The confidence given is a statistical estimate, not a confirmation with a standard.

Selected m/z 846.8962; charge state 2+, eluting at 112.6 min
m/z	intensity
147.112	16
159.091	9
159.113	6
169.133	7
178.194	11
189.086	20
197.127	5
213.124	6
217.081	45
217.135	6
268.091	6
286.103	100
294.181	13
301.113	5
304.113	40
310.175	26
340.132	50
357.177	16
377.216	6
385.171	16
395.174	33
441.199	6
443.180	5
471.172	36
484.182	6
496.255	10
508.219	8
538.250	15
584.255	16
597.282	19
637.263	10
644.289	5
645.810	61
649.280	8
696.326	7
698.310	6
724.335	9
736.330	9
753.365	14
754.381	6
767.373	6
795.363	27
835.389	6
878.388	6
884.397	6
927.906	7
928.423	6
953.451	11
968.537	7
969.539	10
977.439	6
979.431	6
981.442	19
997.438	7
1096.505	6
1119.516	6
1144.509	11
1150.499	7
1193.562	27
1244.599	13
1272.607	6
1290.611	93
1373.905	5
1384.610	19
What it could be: {"SESVPPVT(+27.99)DWAWYK": "85%"}
Monoisotopic mass: 1691.7831 Da
Intensity explained: 56%
Cleavages seen: 10 of 13
Protein match: Basigin (BSG, P35613)
Location: 244-257
Organism: Homo sapiens
Stretches of unproven order: S1-E2, T8-D9, W10-A11
Explained peaks: 147.112 -> y1, 310.175 -> y2, 496.255 -> y3, 753.365 -> y5, 997.438 -> y7, 1096.505 -> y8, 1193.562 -> y9, 1290.611 -> y10, 645.810 -> y10 2+, 217.081 -> b2, 304.113 -> b3, 597.282 -> b6, 979.431 -> y7-H2O, 1272.607 -> y10-H2O, 286.103 -> b3-H2O, 385.171 -> b4-H2O, 189.086 -> a2, 169.133 -> internal VP-CO, 197.127 -> internal VP, 294.181 -> internal VPP, 441.199 -> internal PVT(+27.99)D, 538.250 -> internal PPVT(+27.99)D, 698.310 -> internal PVT(+27.99)DWA, 159.091 -> imm(W)

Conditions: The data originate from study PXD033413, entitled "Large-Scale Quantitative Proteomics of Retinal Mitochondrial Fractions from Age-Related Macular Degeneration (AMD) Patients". The sample derives from Homo sapiens. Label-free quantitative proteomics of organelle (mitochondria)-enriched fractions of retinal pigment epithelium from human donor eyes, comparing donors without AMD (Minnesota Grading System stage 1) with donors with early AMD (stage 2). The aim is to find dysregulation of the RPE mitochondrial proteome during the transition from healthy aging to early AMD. Experimental condition: material: retinal pigment epithelium, organelle-enriched fraction; clinical group: no AMD (Minnesota Grading System stage 1). Enzyme: trypsin. Instrument = Orbitrap Fusion Lumos.